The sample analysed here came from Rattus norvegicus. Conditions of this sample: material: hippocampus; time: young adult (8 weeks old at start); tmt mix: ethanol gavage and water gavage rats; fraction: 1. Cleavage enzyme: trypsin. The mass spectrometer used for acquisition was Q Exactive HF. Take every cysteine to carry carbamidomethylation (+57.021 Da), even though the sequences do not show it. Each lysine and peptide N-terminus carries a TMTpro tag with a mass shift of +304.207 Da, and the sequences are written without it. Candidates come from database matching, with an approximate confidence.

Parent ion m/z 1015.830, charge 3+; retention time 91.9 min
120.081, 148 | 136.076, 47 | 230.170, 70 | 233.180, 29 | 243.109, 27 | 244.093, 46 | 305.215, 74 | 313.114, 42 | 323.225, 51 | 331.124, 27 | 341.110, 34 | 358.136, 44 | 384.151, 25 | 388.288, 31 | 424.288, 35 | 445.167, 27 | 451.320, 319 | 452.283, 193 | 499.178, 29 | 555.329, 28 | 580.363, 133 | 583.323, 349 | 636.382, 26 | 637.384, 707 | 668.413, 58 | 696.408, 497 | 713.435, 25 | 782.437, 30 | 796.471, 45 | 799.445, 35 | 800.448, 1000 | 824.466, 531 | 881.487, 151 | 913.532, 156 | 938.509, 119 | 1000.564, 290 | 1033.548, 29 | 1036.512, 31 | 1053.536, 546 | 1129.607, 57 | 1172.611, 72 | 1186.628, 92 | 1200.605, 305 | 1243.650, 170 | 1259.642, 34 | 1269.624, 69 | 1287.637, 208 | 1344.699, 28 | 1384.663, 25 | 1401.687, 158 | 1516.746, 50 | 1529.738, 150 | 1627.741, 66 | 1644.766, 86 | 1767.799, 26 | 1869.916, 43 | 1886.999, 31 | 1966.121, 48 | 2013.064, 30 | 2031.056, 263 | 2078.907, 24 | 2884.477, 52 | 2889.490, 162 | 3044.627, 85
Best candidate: FMIQGGDFSNQN[Deamidated]GTGGESIYGEK
Chance of being right: 0.99
Molecular formula: C120[13C]14H203N29[15N]4O45S
Calculated mass: 3044.4683 Da
Share of listed intensity explained: 86%
Bond coverage: 22 of 22
Precursor neutral mass: 3044.468 Da
Annotated peaks: 800.448: y4, 637.384: y3, 1053.536: b7, 824.466: b4, 696.408: b3, 583.323: b2, 451.320: y1, 1200.605: b8, 1000.564: y6, 1287.637: b9, 452.283: b1, 1243.650: y9, 1401.687: b10, 913.532: y5, 881.487: b5, 1529.738: b11, 120.081: imm F, 580.363: y2, 938.509: b6, 1186.628: y8, 1644.766: b12, 305.215: cleaved tag, 1172.611: a8, 1269.624: b9-H2O, 1627.741: b12-NH3, 668.413: a3, 1129.607: y7, 1516.746: y12, 136.076: imm Y, 244.093: internal QN[Deamidated], 796.471: a4, 358.136: internal NQN[Deamidated], 424.288: a1, 1259.642: a9, 1036.512: b7-NH3, 782.437: y4-H2O, 555.329: a2, 1344.699: y10, 331.124: internal N[Deamidated]GTG, 243.109: internal NQ, 445.167: internal SNQN[Deamidated], 1384.663: b10-NH3